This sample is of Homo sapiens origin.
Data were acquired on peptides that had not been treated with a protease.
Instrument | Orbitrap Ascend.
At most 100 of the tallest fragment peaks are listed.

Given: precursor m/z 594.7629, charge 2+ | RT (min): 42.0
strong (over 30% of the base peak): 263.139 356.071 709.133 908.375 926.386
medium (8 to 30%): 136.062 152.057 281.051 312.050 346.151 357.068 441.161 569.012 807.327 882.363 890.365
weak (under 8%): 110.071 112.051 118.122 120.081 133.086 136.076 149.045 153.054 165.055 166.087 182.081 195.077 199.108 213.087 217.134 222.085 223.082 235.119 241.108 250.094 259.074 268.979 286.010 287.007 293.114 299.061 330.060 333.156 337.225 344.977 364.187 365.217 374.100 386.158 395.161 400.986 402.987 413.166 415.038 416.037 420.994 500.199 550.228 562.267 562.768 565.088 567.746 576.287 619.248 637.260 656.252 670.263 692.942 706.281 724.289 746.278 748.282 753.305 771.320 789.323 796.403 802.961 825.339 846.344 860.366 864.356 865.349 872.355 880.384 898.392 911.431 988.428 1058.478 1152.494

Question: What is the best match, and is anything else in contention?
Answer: HPEGESSTTPF [confident, 99%]

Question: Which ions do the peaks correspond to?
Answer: {"110.071": "imm. H", "120.081": "imm. F", "166.087": "y1", "199.108": "internal TP", "235.119": "b2", "263.139": "y2", "346.151": "b3-18", "364.187": "y3", "413.166": "internal PEGE", "500.199": "internal PEGES", "550.228": "b5", "619.248": "b6-18", "637.260": "b6", "706.281": "b7-18", "724.289": "b7", "807.327": "b8-18", "825.339": "b8", "898.392": "a9", "908.375": "b9-18", "926.386": "b9"}

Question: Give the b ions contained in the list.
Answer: b2, b5, b6, b7, b8 and b9.

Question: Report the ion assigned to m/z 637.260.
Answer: Ion b6 is the peak at m/z 637.260: the first 6 residues (HPEGES), charge 1+.

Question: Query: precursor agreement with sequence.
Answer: The m/z calculates to 594.7620, so the error is +1.5 ppm.

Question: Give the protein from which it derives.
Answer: B-cell lymphoma/leukemia 10 (BCL10, O95999), residues 155 to 165.